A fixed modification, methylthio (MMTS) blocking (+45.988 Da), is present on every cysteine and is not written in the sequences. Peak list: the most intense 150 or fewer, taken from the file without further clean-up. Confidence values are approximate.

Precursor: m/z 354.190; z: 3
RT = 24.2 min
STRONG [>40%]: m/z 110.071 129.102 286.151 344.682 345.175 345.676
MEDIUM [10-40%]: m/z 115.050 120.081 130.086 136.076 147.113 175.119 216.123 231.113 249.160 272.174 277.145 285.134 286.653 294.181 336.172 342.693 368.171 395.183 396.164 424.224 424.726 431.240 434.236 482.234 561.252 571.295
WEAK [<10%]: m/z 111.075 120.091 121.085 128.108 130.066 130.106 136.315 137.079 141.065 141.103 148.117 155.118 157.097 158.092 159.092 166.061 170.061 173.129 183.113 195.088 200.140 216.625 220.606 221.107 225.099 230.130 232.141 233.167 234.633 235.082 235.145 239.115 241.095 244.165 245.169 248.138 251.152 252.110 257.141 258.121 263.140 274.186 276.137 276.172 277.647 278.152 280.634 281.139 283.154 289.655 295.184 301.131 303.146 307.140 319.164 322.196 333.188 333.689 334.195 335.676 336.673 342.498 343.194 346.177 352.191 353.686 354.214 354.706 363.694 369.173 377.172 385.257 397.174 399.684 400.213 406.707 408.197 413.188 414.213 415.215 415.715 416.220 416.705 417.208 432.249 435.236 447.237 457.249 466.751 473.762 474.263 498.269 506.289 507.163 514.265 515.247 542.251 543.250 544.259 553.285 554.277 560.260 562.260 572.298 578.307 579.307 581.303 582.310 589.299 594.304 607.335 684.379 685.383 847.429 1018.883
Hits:
  GGVYLHTSAR: 0.99
PTMs: none | Chemical formula: C46H73N15O14 | Theoretical neutral mass: 1059.5461 Da | Protein: TBC1 domain family member 17 (Tbc1d17, A6JAS9) | Position in protein: 13-22 | Species: Rattus norvegicus
Interpreted peaks: {"175.12": "y1", "333.19": "y3", "434.24": "y4", "571.30": "y5", "286.15": "y5^2", "684.38": "y6", "342.69": "y6^2", "424.22": "y7^2", "283.15": "y7^3", "473.76": "y8^2", "115.05": "b2", "158.09": "y1-NH3", "553.29": "y5-H2O", "277.15": "y5-H2O^2", "333.69": "y6-H2O^2", "415.22": "y7-H2O^2", "414.21": "int YLH", "110.07": "imm. H", "136.08": "imm. Y", "111.08": "imm. H 13C", "137.08": "imm. Y 13C", "277.65": "y5-H2O^2 13C", "278.15": "y5-H2O^2 13C2", "286.65": "y5^2 13C", "334.20": "y3 13C", "343.19": "y6^2 13C", "415.72": "y7-H2O^2 13C", "416.22": "y7-H2O^2 13C2", "424.73": "y7^2 13C", "435.24": "y4 13C", "474.26": "y8^2 13C", "572.30": "y5 13C", "685.38": "y6 13C"}

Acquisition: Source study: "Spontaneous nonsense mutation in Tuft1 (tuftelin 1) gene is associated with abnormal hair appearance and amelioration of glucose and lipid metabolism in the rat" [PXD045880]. The analysed material came from Rattus norvegicus. Experimental condition: strain: BXH6 recombinant inbred; material: liver; genotype: wild type. The digest was prepared with trypsin. Acquired on Orbitrap Exploris 480 with HCD.